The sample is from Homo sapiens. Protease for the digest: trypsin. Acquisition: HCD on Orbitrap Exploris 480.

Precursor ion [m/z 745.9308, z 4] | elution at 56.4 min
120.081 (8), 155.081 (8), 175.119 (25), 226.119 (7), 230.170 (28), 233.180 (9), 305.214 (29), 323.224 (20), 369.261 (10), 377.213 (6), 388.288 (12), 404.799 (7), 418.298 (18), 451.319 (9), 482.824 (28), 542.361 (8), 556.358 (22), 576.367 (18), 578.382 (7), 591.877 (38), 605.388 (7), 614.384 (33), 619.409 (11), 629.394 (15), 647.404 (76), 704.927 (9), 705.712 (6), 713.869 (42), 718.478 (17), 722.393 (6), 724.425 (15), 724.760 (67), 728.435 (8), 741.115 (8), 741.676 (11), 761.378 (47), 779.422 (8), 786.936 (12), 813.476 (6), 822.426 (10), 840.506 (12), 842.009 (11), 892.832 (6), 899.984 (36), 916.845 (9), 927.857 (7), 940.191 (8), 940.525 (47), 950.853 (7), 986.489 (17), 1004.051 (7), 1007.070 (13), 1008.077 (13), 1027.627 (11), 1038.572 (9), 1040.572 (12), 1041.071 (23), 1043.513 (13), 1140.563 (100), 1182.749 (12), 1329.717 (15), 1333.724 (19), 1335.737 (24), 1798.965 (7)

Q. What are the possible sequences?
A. (tmtpro)-K(tmtpro)VQFAPEK(tmtpro)PGPQPSAETTR
Chance of being right: 99%

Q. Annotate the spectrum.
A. immonium F (120.081), y1 (175.119), intact tag (305.214), b1 2+ (369.261), y3 (377.213), b3 2+ (482.824), b4 2+ (556.358), b5 2+ (591.877), b8 3+ (614.384), b7 2+ (704.927), precursor-NH3 4+ (741.676), y7 (761.378), y12 2+ (786.936), internal-PEK(tmtpro)PG (813.476), y14 2+ (899.984), y9 (986.489), y10 (1043.513), y11 (1140.563), b5 (1182.749), y14 (1798.965)

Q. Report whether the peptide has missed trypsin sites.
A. 1 (after K1).

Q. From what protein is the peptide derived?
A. Beta-arrestin-2 (ARRB2, P32121), residues 171 to 189.

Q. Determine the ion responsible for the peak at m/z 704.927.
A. Identity of m/z 704.927: b7 2+ - the first 7 residues (KVQFAPE), charge 2+.